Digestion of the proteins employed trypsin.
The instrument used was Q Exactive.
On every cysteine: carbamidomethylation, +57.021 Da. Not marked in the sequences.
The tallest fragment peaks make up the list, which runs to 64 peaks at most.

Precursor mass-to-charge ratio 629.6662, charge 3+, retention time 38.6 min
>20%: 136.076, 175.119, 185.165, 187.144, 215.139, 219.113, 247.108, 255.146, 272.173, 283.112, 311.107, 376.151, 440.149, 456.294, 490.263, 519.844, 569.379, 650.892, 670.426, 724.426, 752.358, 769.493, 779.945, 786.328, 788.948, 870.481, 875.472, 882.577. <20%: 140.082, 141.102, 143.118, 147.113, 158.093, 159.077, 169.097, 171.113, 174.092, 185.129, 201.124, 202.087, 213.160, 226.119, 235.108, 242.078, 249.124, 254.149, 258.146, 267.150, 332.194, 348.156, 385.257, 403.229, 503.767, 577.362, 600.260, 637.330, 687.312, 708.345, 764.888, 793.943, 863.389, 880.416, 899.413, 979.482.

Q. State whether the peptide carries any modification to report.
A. Yes, the peptide is modified: oxidation on M1.

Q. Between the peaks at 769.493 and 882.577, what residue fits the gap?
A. For a gap of 113.084, the match is leucine or isoleucine (L/I), with residue mass 113.084.

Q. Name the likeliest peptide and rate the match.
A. M(+15.99)YEFFDRLVTLALPR
Confidence: high

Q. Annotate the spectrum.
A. y1 = 175.12, y2 = 272.17, y3 = 385.26, y4 = 456.29, y5 = 569.38, y6 = 670.43, y7 = 769.49, y8 = 882.58, y9(2+) = 519.84, y10(2+) = 577.36, y11(2+) = 650.89, y12(2+) = 724.43, y13(2+) = 788.95, y14(2+) = 870.48, b2 = 311.11, b3 = 440.15, y1-NH3 = 158.09, y2-NH3 = 255.15, y13-H2O(2+) = 779.95, b2-CH4SO = 247.11, b3-CH4SO = 376.15, a2 = 283.11, internal-LA = 185.13, internal-LV-CO = 185.17, internal-TL-CO = 187.14, internal-VT = 201.12, internal-LV = 213.16, internal-TL = 215.14, immonium Y = 136.08

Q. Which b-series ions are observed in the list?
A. b2 and b3.

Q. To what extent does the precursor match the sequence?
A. The deviation from the calculated m/z of 629.6660 is +0.4 ppm.